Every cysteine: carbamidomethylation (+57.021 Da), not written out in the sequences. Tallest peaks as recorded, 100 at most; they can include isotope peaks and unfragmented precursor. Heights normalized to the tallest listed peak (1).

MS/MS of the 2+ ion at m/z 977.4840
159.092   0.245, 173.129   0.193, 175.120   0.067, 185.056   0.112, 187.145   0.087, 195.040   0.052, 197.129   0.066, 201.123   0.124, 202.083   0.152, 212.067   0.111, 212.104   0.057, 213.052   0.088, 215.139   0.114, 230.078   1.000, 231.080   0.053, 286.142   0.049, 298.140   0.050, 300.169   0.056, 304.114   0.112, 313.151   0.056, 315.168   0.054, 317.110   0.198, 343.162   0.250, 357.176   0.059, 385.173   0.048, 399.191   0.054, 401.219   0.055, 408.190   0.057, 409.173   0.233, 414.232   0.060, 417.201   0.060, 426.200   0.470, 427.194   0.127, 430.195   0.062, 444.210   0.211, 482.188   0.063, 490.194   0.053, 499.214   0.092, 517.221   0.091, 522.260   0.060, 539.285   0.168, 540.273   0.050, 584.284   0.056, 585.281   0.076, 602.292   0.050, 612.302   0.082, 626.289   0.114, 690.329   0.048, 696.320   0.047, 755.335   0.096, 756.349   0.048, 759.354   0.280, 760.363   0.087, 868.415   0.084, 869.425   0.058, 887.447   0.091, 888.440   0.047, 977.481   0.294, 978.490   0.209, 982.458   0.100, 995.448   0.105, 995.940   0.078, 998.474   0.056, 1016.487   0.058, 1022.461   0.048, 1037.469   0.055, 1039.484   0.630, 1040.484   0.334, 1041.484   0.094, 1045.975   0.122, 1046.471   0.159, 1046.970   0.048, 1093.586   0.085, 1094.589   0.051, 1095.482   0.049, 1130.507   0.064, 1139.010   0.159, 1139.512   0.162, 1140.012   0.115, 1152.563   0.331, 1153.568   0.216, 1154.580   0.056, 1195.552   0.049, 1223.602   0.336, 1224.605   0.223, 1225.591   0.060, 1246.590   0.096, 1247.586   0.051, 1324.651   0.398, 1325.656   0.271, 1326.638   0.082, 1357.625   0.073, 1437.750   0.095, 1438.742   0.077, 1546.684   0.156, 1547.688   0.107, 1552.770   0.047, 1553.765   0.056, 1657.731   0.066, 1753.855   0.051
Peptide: SISNDLTALGNLENSSYR
Confidence: confident, 98%
Other possibilities: none in contention
Mods: none
Elemental formula: C81H132N24O32
Error: +4.9 ppm
Share of listed intensity explained: 44%
Neutral mass: 1952.953 Da
Fragment matches:
| m/z | ion |
|---|---|
| 175.120 | y1 |
| 626.289 | y5 |
| 755.335 | y6 |
| 868.415 | y7 |
| 982.458 | y8 |
| 1039.484 | y9 |
| 1152.563 | y10 |
| 1223.602 | y11 |
| 612.302 | y11++ |
| 1324.651 | y12 |
| 1437.750 | y13 |
| 1552.770 | y14 |
| 1753.855 | y16 |
| 201.123 | b2 |
| 517.221 | b5 |
| 408.190 | y3-NH3 |
| 1022.461 | y9-NH3 |
| 385.173 | b4-NH3 |
| 499.214 | b5-H2O |
| 173.129 | a2 |
| 977.481 | precursor++ |
| 315.168 | internal ISN |
| 317.110 | internal SND |
| 343.162 | internal NDL |
| 357.176 | internal NLE |
| 430.195 | internal ISND |
| 444.210 | internal NDLT |
| 869.425 | y7 isotope |
| 1040.484 | y9 isotope |
| 1041.484 | y9 2nd isotope |
| 1153.568 | y10 isotope |
| 1154.580 | y10 2nd isotope |
| 1224.605 | y11 isotope |
| 1325.656 | y12 isotope |
| 1438.742 | y13 isotope |
| 1553.765 | y14 isotope |

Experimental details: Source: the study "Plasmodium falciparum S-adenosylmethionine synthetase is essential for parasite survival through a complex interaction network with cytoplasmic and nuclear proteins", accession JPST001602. Sample conditions: organism: Plasmodium falciparum; strain: NF54; extract: streptavidin pull-down of biotinylated proteins; method: nanoLC-MS/MS Orbitrap Exploris 480 DDA positive mode. Protease used: trypsin. Which fragmentation method? HCD.